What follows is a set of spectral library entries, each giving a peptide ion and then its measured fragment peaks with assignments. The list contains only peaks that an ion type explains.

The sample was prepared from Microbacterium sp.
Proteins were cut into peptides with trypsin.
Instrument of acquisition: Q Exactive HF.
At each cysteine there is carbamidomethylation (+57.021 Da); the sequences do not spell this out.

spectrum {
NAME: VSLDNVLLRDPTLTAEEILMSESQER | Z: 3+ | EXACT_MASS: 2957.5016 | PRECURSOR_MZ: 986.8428
#m/z	RelativeIntensity	annotation
866.366	999	y7
979.453	872	y8
735.328	839	y6
519.252	374	y4
1092.538	321	y9
648.294	254	y5
1221.579	252	y10
1350.618	192	y11
1125.617	178	b10
1436.806	107	b13
529.265	91	b5
1421.677	83	y12
1010.594	80	b9
259.092	70	int EE
304.162	68	y2
431.175	63	int TAEE
372.177	54	int EEI
432.215	51	y3
}
Confidence in the match: 99%